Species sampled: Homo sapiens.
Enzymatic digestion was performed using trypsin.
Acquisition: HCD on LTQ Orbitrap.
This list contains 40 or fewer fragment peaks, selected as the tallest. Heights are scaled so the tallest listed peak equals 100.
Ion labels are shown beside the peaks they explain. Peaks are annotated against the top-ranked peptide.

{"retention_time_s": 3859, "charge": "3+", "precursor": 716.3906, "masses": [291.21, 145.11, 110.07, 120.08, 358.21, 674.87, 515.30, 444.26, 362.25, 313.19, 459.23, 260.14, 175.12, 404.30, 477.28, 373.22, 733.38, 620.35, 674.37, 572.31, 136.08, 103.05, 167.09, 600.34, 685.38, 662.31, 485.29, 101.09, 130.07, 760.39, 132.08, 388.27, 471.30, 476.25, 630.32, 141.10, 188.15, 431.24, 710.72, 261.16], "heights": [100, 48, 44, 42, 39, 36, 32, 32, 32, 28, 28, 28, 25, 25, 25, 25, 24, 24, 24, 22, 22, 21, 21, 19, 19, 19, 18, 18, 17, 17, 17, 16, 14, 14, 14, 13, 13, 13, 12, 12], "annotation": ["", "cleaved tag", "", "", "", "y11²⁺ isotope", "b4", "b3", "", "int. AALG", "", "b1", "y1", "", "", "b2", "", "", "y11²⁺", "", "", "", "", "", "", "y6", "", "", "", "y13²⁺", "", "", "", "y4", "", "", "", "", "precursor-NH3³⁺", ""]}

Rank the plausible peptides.
(itraq4)-DLAALGDK(itraq4)VNSLGETAER
Probability: 0.99

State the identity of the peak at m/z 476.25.
Peak at m/z 476.25, assigned y4: the last 4 residues (TAER), charge 1+.

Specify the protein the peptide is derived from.
Spectrin alpha chain, non-erythrocytic 1 (SPTAN1, Q13813), residues 1281 to 1298.

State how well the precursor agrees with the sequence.
The theoretical m/z is 716.3897, which gives an error of +1.2 ppm.

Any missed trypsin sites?
It contains 1, located after K8.